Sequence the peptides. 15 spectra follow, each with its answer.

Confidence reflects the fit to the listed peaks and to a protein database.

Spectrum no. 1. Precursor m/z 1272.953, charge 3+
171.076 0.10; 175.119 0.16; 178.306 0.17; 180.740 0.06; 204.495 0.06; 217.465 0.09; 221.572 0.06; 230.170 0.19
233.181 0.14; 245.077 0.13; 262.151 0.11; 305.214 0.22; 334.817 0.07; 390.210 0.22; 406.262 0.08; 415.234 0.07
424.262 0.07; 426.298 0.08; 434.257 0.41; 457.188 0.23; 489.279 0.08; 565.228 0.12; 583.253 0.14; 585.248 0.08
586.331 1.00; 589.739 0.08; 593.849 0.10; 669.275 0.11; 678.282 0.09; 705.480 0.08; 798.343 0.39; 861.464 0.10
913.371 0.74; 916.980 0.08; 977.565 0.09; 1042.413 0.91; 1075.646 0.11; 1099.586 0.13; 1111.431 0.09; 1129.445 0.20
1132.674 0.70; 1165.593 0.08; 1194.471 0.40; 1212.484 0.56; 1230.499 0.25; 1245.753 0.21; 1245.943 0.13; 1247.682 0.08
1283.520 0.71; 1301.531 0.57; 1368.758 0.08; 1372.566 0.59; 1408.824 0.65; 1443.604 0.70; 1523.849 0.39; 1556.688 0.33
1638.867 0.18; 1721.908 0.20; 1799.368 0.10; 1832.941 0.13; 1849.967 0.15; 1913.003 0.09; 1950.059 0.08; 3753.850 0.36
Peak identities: [(175.119, "y1"), (262.151, "y2"), (390.210, "y3"), (489.279, "y4"), (586.331, "y5"), (1075.646, "y7"), (1132.674, "y8"), (1245.753, "y9"), (1408.824, "y10"), (1523.849, "y11"), (1638.867, "y12"), (434.257, "b1"), (583.253, "b2"), (798.343, "b4"), (913.371, "b5"), (1042.413, "b6"), (1129.445, "b7"), (1230.499, "b8"), (1301.531, "b9"), (1372.566, "b10"), (1443.604, "b11"), (1556.688, "b12"), (1721.908, "y13-CH4SO"), (1849.967, "y14-CH4SO"), (1111.431, "b7-H2O"), (1212.484, "b8-H2O"), (1283.520, "b9-H2O"), (406.262, "a1"), (245.077, "internal-DE"), (305.214, "cleaved tag")]
Call: [+304.2071]-EC[+45.9877]SQDESTAAAIFTVQM[+15.9949]DDYLGGK[+304.2071]PVQSR, 90%

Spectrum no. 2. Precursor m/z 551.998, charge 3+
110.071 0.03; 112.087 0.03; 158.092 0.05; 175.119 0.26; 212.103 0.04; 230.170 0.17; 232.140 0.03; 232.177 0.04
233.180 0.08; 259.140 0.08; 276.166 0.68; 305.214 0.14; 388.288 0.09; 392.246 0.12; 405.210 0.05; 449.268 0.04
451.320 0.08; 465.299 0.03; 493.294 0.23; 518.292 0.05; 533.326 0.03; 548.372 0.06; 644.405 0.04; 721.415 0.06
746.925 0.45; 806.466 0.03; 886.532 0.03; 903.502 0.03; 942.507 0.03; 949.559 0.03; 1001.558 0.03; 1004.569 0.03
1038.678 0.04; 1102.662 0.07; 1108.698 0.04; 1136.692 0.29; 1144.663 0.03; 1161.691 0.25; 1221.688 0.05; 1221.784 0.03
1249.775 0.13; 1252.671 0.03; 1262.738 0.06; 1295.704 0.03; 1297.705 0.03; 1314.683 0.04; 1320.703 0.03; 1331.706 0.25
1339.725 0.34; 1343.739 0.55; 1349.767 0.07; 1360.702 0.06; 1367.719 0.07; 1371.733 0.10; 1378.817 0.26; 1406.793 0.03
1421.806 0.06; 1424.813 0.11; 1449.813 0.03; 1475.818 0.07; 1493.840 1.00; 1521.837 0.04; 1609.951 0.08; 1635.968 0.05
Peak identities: [(175.119, "y1"), (276.166, "y2"), (405.210, "y3"), (518.292, "y4"), (1161.691, "y7"), (1262.738, "y8"), (392.246, "b1"), (493.294, "b2"), (1136.692, "b5"), (1249.775, "b6"), (1378.817, "b7"), (158.092, "y1-NH3"), (259.140, "y2-NH3"), (1144.663, "y7-NH3"), (465.299, "a2"), (1108.698, "a5"), (1221.784, "a6"), (644.405, "internal-PNK[+304.2071]"), (886.532, "internal-PNK[+304.2071]LE"), (112.087, "R-NH3 immonium"), (305.214, "cleaved tag")]
Call: [+304.2071]-STPNK[+304.2071]LETR, 99%
PTMs: a TMTpro tag on the N-terminus and a TMTpro tag on K5
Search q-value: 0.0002
Stretches of unproven order: P3-K5

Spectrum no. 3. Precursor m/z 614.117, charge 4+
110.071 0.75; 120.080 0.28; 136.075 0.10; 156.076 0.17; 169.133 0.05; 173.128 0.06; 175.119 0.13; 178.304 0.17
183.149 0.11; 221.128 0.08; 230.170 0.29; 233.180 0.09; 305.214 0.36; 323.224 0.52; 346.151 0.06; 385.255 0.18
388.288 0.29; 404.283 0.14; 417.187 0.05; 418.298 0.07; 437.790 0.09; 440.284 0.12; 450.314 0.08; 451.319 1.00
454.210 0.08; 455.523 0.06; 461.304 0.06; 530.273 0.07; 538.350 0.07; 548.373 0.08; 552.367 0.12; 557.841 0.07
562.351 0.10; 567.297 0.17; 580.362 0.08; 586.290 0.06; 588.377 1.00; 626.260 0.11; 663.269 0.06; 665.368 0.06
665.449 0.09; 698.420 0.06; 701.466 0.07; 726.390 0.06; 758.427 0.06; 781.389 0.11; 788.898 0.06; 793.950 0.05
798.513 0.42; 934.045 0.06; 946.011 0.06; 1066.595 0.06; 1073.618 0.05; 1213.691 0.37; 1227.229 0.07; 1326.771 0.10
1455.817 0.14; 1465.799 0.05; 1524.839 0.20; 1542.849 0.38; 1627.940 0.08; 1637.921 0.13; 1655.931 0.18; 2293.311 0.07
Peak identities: [(451.319, "y1"), (588.377, "y2"), (701.466, "y3"), (798.513, "y4"), (454.210, "b1"), (567.297, "b2"), (781.389, "b4"), (1213.691, "b5"), (1326.771, "b6"), (1455.817, "b7"), (1542.849, "b8"), (1655.931, "b9"), (1524.839, "b8-H2O"), (1637.921, "b9-H2O"), (1627.940, "a9"), (1227.229, "precursor++"), (110.071, "H immonium"), (305.214, "cleaved tag")]
Call: [+304.2071]-C[+45.9877]LVDK[+304.2071]LESLPLHK[+304.2071], 90%

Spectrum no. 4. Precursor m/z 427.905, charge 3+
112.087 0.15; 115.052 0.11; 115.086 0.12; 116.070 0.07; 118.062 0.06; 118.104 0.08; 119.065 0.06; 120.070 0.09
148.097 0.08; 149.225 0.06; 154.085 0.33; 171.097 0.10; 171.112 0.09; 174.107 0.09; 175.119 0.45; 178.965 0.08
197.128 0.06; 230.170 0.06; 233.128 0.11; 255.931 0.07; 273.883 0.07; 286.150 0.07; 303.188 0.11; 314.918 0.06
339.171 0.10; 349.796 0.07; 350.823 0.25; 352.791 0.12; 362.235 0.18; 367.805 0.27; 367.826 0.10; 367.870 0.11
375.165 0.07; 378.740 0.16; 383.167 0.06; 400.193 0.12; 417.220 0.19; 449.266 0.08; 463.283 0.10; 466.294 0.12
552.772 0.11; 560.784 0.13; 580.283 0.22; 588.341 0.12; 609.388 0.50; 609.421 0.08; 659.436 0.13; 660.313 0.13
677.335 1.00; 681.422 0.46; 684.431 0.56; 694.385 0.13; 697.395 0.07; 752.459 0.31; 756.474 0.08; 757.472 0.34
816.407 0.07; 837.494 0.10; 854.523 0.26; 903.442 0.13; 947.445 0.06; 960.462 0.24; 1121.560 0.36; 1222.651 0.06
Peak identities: [(175.119, "y1"), (417.220, "y3"), (580.283, "y4"), (677.335, "y5"), (339.171, "y5++"), (362.235, "b1"), (449.266, "b2"), (303.188, "b3++"), (286.150, "y2-NH3"), (400.193, "y3-NH3"), (660.313, "y5-NH3"), (816.407, "y6-NH3"), (903.442, "y7-NH3"), (588.341, "b3-NH3"), (375.165, "internal-PYN"), (112.087, "R-NH3 immonium")]
Call: [+304.2071]-GSRPYNQR, 99%
PTMs: a TMTpro tag on the N-terminus
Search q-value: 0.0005
Stretches of unproven order: N6-Q7

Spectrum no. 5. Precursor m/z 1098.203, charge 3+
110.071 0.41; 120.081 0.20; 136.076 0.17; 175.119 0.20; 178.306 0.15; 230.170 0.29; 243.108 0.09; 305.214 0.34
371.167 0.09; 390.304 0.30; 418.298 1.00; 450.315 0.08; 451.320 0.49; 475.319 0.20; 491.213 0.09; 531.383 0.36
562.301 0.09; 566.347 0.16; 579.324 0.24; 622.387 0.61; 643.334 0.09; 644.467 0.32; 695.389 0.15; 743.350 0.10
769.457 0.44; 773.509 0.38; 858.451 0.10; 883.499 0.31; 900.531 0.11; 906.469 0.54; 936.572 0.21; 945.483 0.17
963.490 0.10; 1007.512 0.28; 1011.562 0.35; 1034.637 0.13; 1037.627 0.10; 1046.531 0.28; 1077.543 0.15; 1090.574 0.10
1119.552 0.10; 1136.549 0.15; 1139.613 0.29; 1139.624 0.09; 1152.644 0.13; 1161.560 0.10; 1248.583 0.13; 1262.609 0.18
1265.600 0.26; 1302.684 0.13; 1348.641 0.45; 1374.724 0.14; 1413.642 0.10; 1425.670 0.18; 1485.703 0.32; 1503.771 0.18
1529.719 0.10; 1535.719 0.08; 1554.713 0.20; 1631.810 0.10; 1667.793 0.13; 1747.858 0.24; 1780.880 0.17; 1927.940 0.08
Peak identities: [(175.119, "y1"), (579.324, "y4"), (906.469, "y7"), (1007.512, "y8"), (1136.549, "y9"), (1265.600, "y10"), (418.298, "b1"), (475.319, "b2"), (622.387, "b3"), (769.457, "b4"), (883.499, "b5"), (1011.562, "b6"), (1139.613, "b7"), (1302.684, "b8"), (562.301, "y4-NH3"), (1248.583, "y10-NH3"), (1485.703, "y12-CH4SO"), (1348.641, "b20-H2O++"), (390.304, "a1"), (243.108, "internal-NQ"), (371.167, "internal-NQQ"), (491.213, "internal-PTEY"), (110.071, "H immonium"), (120.081, "F immonium"), (136.076, "Y immonium"), (305.214, "cleaved tag")]
Call: [+304.2071]-IGFFNQQYAEQLHM[+15.9949]EETPTEYLQR, 99%
PTMs: a TMTpro tag on the N-terminus and oxidation on M14
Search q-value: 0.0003
Stretches of unproven order: A9-M14, P18-E20, Y21-Q23

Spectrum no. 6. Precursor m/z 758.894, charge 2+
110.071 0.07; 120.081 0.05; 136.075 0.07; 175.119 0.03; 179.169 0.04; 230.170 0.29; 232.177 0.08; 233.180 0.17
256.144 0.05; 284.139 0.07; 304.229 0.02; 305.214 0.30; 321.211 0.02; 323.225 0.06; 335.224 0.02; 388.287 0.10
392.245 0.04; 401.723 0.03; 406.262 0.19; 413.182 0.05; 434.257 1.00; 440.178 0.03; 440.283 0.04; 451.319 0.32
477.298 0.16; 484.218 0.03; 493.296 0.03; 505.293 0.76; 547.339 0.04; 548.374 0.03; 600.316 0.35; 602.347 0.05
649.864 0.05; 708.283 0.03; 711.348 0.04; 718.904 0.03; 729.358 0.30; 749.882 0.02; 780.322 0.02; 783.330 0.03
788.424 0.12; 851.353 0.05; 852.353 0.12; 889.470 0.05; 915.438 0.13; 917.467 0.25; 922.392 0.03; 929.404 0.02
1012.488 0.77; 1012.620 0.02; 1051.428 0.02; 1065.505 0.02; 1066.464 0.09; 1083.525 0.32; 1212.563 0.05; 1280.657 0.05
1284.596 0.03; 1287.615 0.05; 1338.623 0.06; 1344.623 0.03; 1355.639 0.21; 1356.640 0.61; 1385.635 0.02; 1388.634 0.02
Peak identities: [(451.319, "y1"), (600.316, "y2"), (729.358, "y3"), (915.438, "y4"), (1012.488, "y5"), (1083.525, "y6"), (434.257, "b1"), (505.293, "b2"), (602.347, "b3"), (788.424, "b4"), (917.467, "b5"), (1066.464, "b6"), (711.348, "y3-H2O"), (406.262, "a1"), (477.298, "a2"), (889.470, "a5"), (749.882, "precursor-H2O++"), (256.144, "internal-PW-CO"), (284.139, "internal-PW"), (413.182, "internal-PWE"), (484.218, "internal-APWE"), (305.214, "cleaved tag")]
Call: [+304.2071]-EAPWEC[+45.9877]K[+304.2071], 90%

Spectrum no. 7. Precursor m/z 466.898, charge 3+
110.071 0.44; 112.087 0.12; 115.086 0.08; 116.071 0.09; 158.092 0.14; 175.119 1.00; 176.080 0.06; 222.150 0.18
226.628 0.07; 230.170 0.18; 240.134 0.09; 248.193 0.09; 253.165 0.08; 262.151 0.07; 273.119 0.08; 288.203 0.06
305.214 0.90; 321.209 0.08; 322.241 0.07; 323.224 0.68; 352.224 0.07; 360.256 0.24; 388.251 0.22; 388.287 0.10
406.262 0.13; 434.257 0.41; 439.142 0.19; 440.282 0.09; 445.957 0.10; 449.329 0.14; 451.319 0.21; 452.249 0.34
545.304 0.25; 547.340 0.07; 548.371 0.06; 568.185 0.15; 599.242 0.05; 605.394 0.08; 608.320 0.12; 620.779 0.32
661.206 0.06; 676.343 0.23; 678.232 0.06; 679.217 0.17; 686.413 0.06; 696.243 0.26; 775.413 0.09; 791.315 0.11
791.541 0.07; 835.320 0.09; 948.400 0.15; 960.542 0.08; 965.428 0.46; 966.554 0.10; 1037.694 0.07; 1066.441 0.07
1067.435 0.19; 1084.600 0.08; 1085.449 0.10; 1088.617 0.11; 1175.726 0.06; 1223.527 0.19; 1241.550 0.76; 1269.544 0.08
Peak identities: [(175.119, "y1"), (439.142, "y3"), (568.185, "y4"), (696.243, "y5"), (965.428, "y7"), (434.257, "b1"), (547.340, "b2"), (352.224, "b3++"), (960.542, "b5"), (158.092, "y1-NH3"), (273.119, "y2-NH3"), (678.232, "y5-H2O"), (679.217, "y5-NH3"), (835.320, "y6-NH3"), (948.400, "y7-NH3"), (686.413, "b3-NH3"), (406.262, "a1"), (112.087, "R-NH3 immonium"), (305.214, "cleaved tag")]
Call: [+304.2071]-ELRQEC[+45.9877]DR, 90%

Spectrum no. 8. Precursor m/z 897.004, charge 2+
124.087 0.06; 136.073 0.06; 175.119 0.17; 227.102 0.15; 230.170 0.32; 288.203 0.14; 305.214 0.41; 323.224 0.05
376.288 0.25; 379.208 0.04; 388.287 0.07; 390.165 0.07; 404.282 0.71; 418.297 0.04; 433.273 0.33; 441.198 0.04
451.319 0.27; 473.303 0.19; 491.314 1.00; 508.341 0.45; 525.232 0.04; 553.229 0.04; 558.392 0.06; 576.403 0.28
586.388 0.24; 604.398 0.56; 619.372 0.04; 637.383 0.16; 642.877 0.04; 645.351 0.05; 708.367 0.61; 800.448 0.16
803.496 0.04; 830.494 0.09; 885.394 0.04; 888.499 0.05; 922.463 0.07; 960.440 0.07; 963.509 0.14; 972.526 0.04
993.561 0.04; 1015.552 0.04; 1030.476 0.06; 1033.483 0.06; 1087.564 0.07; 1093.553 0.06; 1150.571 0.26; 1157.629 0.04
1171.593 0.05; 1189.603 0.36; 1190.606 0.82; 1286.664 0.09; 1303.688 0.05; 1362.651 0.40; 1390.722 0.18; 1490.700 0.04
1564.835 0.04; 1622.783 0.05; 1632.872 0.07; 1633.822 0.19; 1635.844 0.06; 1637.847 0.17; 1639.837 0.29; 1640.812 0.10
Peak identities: [(451.319, "y1"), (508.341, "y2"), (637.383, "y3"), (800.448, "y4"), (963.509, "y5"), (1189.603, "y7"), (404.282, "b1"), (491.314, "b2"), (604.398, "b3"), (830.494, "b5"), (993.561, "b6"), (619.372, "y3-H2O"), (1171.593, "y7-H2O"), (473.303, "b2-H2O"), (586.388, "b3-H2O"), (376.288, "a1"), (576.403, "a3"), (227.102, "internal-PE"), (390.165, "internal-PEY"), (553.229, "internal-PEYY"), (136.073, "Y immonium"), (305.214, "cleaved tag")]
Call: [+304.2071]-VSIPEYYEGK[+304.2071], 99%
PTMs: a TMTpro tag on the N-terminus and a TMTpro tag on K10
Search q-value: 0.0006
Stretches of unproven order: P4-E5

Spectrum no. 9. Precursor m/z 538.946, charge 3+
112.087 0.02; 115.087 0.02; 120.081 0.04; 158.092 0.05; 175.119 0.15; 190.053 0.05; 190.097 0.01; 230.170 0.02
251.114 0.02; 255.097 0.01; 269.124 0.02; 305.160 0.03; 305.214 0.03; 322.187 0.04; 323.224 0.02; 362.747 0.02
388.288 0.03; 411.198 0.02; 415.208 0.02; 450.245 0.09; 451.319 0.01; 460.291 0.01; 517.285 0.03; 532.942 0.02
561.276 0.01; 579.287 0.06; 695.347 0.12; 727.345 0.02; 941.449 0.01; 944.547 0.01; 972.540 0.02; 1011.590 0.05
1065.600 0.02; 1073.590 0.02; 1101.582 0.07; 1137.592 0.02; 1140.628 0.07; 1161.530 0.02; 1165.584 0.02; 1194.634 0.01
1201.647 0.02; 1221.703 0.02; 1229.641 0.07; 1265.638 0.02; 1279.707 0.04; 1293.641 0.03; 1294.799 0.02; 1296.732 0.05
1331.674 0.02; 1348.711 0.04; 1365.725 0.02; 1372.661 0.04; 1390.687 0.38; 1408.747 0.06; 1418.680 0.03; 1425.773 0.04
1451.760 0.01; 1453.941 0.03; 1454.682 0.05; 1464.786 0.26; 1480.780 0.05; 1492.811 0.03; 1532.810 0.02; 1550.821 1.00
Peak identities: [(175.119, "y1"), (322.187, "y2"), (450.245, "y3"), (579.287, "y4"), (1011.590, "y5"), (1140.628, "y6"), (1296.732, "y7"), (1425.773, "y8"), (190.053, "b1"), (1165.584, "b6"), (1293.641, "b7"), (158.092, "y1-NH3"), (305.160, "y2-NH3"), (561.276, "y4-H2O"), (1279.707, "y7-NH3"), (1408.747, "y8-NH3"), (255.097, "b2-CH4SO"), (411.198, "b3-CH4SO"), (972.540, "b5-CH4SO"), (1101.582, "b6-CH4SO"), (1229.641, "b7-CH4SO"), (1137.592, "a6"), (1265.638, "a7"), (532.942, "precursor-H2O+++"), (112.087, "R-NH3 immonium"), (120.081, "F immonium"), (305.214, "cleaved tag")]
Call: [+42.0106]-M[+15.9949]EREK[+304.2071]EQFR, 99%
PTMs: acetylation on the N-terminus, oxidation on M1 and a TMTpro tag on K5
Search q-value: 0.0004
Stretches of unproven order: none

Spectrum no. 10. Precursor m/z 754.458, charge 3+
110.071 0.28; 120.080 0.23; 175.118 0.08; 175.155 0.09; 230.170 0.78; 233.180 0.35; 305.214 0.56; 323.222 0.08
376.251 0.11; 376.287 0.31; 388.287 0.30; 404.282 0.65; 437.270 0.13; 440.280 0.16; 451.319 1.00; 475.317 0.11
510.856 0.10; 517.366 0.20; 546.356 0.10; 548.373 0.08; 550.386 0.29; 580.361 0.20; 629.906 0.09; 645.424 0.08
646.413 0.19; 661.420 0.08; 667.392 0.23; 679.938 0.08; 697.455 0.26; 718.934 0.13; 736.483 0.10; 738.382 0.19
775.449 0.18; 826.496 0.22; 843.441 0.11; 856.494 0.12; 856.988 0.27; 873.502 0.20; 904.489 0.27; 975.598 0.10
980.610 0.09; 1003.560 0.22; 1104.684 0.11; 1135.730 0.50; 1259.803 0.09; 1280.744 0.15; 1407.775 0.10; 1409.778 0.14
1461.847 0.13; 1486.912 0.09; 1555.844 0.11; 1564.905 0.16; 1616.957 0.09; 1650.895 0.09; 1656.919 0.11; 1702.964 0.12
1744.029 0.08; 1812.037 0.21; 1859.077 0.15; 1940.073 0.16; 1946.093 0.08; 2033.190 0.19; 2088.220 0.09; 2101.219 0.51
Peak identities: [(451.319, "y1"), (550.386, "y2"), (697.455, "y3"), (826.496, "y4"), (629.906, "y5++"), (1486.912, "y7"), (404.282, "b1"), (517.366, "b2"), (646.413, "b3"), (775.449, "b4"), (904.489, "b5"), (1003.560, "b6"), (1564.905, "b8"), (856.494, "b9++"), (376.287, "a1"), (661.420, "internal-EVK[+304.2071]"), (120.080, "F immonium"), (305.214, "cleaved tag")]
Call: [+304.2071]-VLEEEVK[+304.2071]EFVK[+304.2071], 99%
PTMs: a TMTpro tag on the N-terminus, a TMTpro tag on K7 and a TMTpro tag on K11
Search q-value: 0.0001
Stretches of unproven order: none

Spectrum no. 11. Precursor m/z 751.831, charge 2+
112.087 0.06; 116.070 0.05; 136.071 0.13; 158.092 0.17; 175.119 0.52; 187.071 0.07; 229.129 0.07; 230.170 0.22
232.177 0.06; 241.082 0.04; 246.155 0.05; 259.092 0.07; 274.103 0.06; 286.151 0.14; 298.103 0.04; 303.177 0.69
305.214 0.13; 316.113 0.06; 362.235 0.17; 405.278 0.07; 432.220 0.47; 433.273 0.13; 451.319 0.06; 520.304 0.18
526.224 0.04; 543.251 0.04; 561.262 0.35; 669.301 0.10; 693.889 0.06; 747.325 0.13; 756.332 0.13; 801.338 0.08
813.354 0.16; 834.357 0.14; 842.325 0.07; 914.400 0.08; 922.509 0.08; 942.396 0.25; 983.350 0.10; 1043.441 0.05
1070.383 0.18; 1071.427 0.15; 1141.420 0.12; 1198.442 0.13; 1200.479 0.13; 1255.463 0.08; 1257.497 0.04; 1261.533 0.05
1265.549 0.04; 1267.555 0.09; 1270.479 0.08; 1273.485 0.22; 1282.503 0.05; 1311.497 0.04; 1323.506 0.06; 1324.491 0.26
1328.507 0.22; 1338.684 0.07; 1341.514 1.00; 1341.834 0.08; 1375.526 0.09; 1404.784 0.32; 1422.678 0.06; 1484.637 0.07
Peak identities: [(175.119, "y1"), (246.155, "y2"), (303.177, "y3"), (432.220, "y4"), (561.262, "y5"), (747.325, "y7"), (834.357, "y8"), (983.350, "y9"), (1070.383, "y10"), (1141.420, "y11"), (362.235, "b1"), (433.273, "b2"), (520.304, "b3"), (669.301, "b4"), (756.332, "b5"), (813.354, "b6"), (942.396, "b7"), (1200.479, "b9"), (1257.497, "b10"), (158.092, "y1-NH3"), (229.129, "y2-NH3"), (286.151, "y3-NH3"), (543.251, "y5-H2O"), (405.278, "a2"), (914.400, "a7"), (187.071, "internal-GE"), (241.082, "internal-EE-H2O"), (259.092, "internal-EE"), (274.103, "internal-SGE"), (298.103, "internal-GEE-H2O"), (316.113, "internal-GEE"), (112.087, "R-NH3 immonium"), (305.214, "cleaved tag")]
Call: [+304.2071]-GASC[+45.9877]SGEEEGAR, 90%

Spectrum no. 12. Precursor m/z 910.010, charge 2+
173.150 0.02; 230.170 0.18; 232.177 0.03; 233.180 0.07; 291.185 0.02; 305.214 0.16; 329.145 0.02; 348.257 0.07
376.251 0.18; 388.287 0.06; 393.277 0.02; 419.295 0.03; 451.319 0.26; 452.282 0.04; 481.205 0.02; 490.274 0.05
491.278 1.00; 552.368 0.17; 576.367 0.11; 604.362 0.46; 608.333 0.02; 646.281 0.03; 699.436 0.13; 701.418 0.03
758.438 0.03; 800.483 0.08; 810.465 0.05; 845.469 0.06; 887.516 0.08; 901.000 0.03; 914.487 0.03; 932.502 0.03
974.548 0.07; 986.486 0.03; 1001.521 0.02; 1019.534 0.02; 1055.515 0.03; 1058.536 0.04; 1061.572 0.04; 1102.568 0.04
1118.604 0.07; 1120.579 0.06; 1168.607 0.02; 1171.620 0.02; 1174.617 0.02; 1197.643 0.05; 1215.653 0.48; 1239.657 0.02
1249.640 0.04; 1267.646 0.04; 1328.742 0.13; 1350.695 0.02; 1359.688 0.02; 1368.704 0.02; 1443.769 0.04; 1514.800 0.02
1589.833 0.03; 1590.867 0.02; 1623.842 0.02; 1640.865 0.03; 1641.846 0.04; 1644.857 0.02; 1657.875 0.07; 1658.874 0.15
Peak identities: [(451.319, "y1"), (552.368, "y2"), (699.436, "y3"), (800.483, "y4"), (887.516, "y5"), (974.548, "y6"), (1061.572, "y7"), (1118.604, "y8"), (1215.653, "y9"), (608.333, "y9++"), (1328.742, "y10"), (1443.769, "y11"), (376.251, "b1"), (491.278, "b2"), (604.362, "b3"), (701.418, "b4"), (758.438, "b5"), (845.469, "b6"), (932.502, "b7"), (1019.534, "b8"), (1120.579, "b9"), (1267.646, "b10"), (1368.704, "b11"), (1197.643, "y9-H2O"), (914.487, "b7-H2O"), (1001.521, "b8-H2O"), (1102.568, "b9-H2O"), (1249.640, "b10-H2O"), (1350.695, "b11-H2O"), (348.257, "a1"), (576.367, "a3"), (1239.657, "a10"), (901.000, "precursor-H2O++"), (329.145, "internal-PGSS"), (305.214, "cleaved tag")]
Call: [+304.2071]-ADLPGSSSTFTK[+304.2071], 99%
PTMs: a TMTpro tag on the N-terminus and a TMTpro tag on K12
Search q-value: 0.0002
Stretches of unproven order: none

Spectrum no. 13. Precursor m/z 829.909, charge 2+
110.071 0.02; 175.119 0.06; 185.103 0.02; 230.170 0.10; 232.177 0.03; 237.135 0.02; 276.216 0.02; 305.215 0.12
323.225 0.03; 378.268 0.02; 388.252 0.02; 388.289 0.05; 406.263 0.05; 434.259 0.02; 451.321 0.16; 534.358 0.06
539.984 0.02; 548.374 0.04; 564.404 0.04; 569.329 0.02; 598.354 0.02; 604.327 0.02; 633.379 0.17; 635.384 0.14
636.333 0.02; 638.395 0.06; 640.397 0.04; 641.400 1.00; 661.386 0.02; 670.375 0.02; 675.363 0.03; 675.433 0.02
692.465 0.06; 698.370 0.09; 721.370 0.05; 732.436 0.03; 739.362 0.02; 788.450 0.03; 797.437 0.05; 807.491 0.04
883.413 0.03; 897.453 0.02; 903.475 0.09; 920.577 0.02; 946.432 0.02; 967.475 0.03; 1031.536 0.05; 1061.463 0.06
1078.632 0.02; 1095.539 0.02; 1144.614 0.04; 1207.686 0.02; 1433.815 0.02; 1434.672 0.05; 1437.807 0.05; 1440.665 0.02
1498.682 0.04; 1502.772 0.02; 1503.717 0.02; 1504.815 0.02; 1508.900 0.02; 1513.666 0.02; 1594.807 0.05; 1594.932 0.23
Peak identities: [(451.321, "y1"), (598.354, "y2"), (406.263, "b1"), (569.329, "b2"), (698.370, "b3"), (797.437, "b4"), (946.432, "b5"), (1061.463, "b6"), (534.358, "y2-CH4SO"), (897.453, "y5-CH4SO"), (378.268, "a1"), (670.375, "a3"), (305.215, "cleaved tag")]
Call: [+304.2071]-TYEVC[+45.9877]DM[+15.9949]K[+304.2071], 90%

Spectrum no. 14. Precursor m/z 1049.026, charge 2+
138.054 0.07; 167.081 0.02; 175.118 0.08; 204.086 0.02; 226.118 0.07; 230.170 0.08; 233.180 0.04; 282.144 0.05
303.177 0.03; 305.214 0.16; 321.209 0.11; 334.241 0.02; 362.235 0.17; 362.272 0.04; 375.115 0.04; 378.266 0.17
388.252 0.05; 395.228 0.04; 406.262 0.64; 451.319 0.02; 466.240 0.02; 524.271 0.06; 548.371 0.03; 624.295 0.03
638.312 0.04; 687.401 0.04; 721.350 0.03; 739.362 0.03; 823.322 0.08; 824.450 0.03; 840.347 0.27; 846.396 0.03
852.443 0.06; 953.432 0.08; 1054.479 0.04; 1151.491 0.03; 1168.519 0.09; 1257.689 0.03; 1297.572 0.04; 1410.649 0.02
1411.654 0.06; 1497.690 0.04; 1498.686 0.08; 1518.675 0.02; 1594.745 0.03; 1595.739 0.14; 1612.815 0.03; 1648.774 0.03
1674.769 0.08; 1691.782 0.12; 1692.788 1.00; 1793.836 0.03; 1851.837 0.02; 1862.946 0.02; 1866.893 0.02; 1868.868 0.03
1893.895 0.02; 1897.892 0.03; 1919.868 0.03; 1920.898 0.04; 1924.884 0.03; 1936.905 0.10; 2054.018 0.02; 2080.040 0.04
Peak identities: [(175.118, "y1"), (303.177, "y2"), (466.240, "y3"), (840.347, "y6"), (953.432, "y7"), (1054.479, "y8"), (1168.519, "y9"), (1297.572, "y10"), (1410.649, "y11"), (1497.690, "y12"), (1594.745, "y13"), (1691.782, "y14"), (846.396, "y14++"), (406.262, "b1"), (687.401, "b4"), (1257.689, "b9"), (823.322, "y6-NH3"), (1151.491, "y9-NH3"), (1674.769, "y14-NH3"), (378.266, "a1"), (282.144, "internal-PPS"), (375.115, "internal-PQC[+45.9877]"), (395.228, "internal-PPSL"), (524.271, "internal-PPSLE"), (638.312, "internal-PPSLEN"), (305.214, "cleaved tag")]
Call: [+304.2071]-TPPSLENTLPQC[+45.9877]YQR, 90%

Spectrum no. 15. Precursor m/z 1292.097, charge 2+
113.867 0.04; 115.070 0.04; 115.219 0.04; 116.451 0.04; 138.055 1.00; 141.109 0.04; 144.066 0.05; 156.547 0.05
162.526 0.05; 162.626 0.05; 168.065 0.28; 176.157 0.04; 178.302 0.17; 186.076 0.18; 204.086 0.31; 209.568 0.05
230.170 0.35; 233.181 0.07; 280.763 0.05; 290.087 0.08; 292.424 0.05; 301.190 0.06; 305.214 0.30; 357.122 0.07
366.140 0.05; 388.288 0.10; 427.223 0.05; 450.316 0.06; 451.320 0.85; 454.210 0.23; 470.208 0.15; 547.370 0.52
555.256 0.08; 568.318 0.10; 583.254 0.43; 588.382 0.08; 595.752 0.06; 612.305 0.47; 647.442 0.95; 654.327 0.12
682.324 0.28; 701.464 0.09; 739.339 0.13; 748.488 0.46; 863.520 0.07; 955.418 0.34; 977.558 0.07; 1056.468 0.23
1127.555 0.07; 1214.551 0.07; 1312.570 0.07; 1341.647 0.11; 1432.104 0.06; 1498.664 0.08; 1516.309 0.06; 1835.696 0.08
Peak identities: [(451.320, "y1"), (647.442, "y3"), (748.488, "y4"), (863.520, "y5"), (977.558, "y6"), (1341.647, "y9"), (454.210, "b1"), (583.254, "b2"), (682.324, "b3"), (739.339, "b4"), (955.418, "b6"), (1056.468, "b7"), (1835.696, "b13"), (555.256, "a2"), (654.327, "a3"), (305.214, "cleaved tag")]
Call: [+304.2071]-C[+45.9877]EVGTDTWSQC[+45.9877]NDTPVK[+304.2071], 90%

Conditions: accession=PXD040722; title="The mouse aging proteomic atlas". Sample from Mus musculus. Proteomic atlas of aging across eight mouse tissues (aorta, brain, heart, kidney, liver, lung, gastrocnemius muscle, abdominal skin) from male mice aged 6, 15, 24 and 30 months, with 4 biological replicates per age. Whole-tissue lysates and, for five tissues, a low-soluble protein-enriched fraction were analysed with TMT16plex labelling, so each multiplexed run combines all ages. Protease used: trypsin. The instrument used was Orbitrap Fusion Lumos.